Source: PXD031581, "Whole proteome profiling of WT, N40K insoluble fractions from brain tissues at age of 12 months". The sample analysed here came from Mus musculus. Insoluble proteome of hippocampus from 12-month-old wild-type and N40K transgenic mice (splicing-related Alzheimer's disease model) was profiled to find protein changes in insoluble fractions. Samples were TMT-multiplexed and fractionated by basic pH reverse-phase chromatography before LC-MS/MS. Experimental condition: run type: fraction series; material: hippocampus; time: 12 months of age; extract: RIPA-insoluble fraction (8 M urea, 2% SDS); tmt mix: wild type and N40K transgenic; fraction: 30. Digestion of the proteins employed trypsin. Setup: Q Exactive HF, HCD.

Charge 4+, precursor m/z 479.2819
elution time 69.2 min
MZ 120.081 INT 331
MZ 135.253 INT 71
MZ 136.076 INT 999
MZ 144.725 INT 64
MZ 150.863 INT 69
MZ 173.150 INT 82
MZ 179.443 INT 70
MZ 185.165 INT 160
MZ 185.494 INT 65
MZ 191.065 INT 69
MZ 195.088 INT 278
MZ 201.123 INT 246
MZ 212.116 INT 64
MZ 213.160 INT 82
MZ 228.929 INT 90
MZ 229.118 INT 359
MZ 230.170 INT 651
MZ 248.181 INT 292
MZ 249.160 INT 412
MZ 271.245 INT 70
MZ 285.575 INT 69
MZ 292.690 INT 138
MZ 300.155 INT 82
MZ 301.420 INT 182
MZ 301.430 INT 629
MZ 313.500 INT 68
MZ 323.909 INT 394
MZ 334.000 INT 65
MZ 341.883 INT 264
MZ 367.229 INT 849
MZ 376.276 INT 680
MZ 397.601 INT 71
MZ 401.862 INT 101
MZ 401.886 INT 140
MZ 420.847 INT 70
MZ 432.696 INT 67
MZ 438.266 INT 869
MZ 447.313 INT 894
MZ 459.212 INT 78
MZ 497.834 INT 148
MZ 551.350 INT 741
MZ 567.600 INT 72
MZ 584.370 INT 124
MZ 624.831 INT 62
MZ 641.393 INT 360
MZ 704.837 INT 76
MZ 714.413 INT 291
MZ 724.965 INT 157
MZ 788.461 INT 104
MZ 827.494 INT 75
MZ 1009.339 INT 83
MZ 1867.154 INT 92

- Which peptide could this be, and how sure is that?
  [TMT6plex]-HAIYIVEAFGHAK[TMT6plex]
How sure: 0.99

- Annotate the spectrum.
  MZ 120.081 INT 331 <immonium F>
MZ 135.253 INT 71 <unknown>
MZ 136.076 INT 999 <immonium Y>
MZ 144.725 INT 64 <unknown>
MZ 150.863 INT 69 <unknown>
MZ 173.150 INT 82 <unknown>
MZ 179.443 INT 70 <unknown>
MZ 185.165 INT 160 <internal IV-CO>
MZ 185.494 INT 65 <unknown>
MZ 191.065 INT 69 <unknown>
MZ 195.088 INT 278 <internal GH>
MZ 201.123 INT 246 <internal VE-CO>
MZ 212.116 INT 64 <unknown>
MZ 213.160 INT 82 <internal IV>
MZ 228.929 INT 90 <unknown>
MZ 229.118 INT 359 <internal VE>
MZ 230.170 INT 651 <intact tag>
MZ 248.181 INT 292 <unknown>
MZ 249.160 INT 412 <unknown>
MZ 271.245 INT 70 <unknown>
MZ 285.575 INT 69 <unknown>
MZ 292.690 INT 138 <y3 2+>
MZ 300.155 INT 82 <internal VEA>
MZ 301.420 INT 182 <unknown>
MZ 301.430 INT 629 <unknown>
MZ 313.500 INT 68 <unknown>
MZ 323.909 INT 394 <unknown>
MZ 334.000 INT 65 <unknown>
MZ 341.883 INT 264 <unknown>
MZ 367.229 INT 849 <b1>
MZ 376.276 INT 680 <y1>
MZ 397.601 INT 71 <unknown>
MZ 401.862 INT 101 <unknown>
MZ 401.886 INT 140 <unknown>
MZ 420.847 INT 70 <unknown>
MZ 432.696 INT 67 <unknown>
MZ 438.266 INT 869 <b2>
MZ 447.313 INT 894 <y2>
MZ 459.212 INT 78 <unknown>
MZ 497.834 INT 148 <unknown>
MZ 551.350 INT 741 <b3>
MZ 567.600 INT 72 <unknown>
MZ 584.370 INT 124 <y3>
MZ 624.831 INT 62 <unknown>
MZ 641.393 INT 360 <y4>
MZ 704.837 INT 76 <unknown>
MZ 714.413 INT 291 <b4>
MZ 724.965 INT 157 <unknown>
MZ 788.461 INT 104 <y5>
MZ 827.494 INT 75 <b5>
MZ 1009.339 INT 83 <unknown>
MZ 1867.154 INT 92 <unknown>